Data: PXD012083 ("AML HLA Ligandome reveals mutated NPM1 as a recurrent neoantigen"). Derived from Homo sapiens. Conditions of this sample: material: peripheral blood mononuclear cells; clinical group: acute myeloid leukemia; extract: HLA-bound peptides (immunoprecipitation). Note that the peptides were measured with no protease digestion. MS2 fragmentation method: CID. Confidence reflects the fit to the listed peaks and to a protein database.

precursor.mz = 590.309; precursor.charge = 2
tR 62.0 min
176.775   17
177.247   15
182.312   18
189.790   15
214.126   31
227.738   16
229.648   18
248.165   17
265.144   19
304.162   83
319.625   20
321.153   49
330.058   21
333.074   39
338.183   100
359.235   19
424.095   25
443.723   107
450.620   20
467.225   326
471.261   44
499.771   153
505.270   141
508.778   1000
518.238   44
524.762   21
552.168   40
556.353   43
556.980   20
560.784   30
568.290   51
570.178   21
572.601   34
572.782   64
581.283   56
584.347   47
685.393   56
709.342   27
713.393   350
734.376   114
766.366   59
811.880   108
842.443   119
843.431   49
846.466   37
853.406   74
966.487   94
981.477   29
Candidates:
1) GRLSGIEERY | 0.99
Modified residues: none | Chemical formula: C50H82N16O17 | Intensity explained: 40% | Protein's organism: Homo sapiens
Fragment annotation: 214.13 b(2), 321.15 y(2)-NH3, 338.18 y(2), 467.23 y(3), 471.26 b(5), 499.77 b(9)²⁺, 556.35 a(6), 584.35 b(6), 685.39 a(7), 709.34 y(5), 713.39 b(7), 766.37 y(6), 842.44 b(8), 853.41 y(7), 966.49 y(8)